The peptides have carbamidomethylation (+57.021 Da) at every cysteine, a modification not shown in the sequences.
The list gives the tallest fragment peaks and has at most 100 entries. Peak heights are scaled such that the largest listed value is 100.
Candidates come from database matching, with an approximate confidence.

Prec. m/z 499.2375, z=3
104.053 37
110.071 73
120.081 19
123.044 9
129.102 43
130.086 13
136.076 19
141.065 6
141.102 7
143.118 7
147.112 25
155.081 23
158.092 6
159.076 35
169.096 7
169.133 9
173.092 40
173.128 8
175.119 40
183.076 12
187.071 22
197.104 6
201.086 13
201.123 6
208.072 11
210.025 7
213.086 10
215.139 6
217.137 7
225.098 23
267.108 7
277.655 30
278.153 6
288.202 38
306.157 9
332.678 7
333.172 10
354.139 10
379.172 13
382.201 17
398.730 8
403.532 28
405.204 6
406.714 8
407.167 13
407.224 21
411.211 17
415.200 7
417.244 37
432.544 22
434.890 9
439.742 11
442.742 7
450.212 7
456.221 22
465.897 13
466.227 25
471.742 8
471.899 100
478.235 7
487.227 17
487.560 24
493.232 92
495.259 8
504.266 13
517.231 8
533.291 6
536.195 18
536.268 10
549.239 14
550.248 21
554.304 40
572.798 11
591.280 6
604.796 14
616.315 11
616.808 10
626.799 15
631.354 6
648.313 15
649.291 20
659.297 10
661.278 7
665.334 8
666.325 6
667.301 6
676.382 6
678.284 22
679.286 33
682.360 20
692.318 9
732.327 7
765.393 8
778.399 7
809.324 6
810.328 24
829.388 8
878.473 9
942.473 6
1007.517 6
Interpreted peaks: 175.12 = y1, 288.20 = y2, 417.24 = y3, 554.30 = y4, 277.66 = y4(2+), 682.36 = y5, 829.39 = y6, 415.20 = y6(2+), 942.47 = y7, 471.74 = y7(2+), 536.27 = y8(2+), 604.80 = y9(2+), 403.53 = y9(3+), 648.31 = y10(2+), 432.54 = y10(3+), 456.22 = y11(3+), 201.09 = b2, 667.30 = b6, 158.09 = y1-17, 665.33 = y5-17, 332.68 = y5-18(2+), 333.17 = y5-17(2+), 765.39 = y6-64, 878.47 = y7-64, 439.74 = y7-64(2+), 1007.52 = y8-64, 504.27 = y8-64(2+), 572.80 = y9-64(2+), 616.32 = y10-64(2+), 183.08 = b2-18, 407.17 = b4-18, 649.29 = b6-18, 173.09 = a2, 493.23 = p-18(3+), 354.14 = internal SHE, 104.05 = Imm-M, 110.07 = Imm-H, 278.15 = y4(2+)+i, 616.81 = y10-64(2+)+i
Suggested sequence: EASHELM(+15.99)QHELR, 0.99
Explained intensity: 47%
Backbone bonds with an ion: 11 of 11

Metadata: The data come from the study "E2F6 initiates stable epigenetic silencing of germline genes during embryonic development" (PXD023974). Sampled organism(s): Mus musculus. Sample conditions: strain: E14TG2a embryonic stem cells; material: nuclear extract; genotype: control (no tagged E2F6); treatment: anti-HA immunoprecipitation. Spectra from Q Exactive Plus.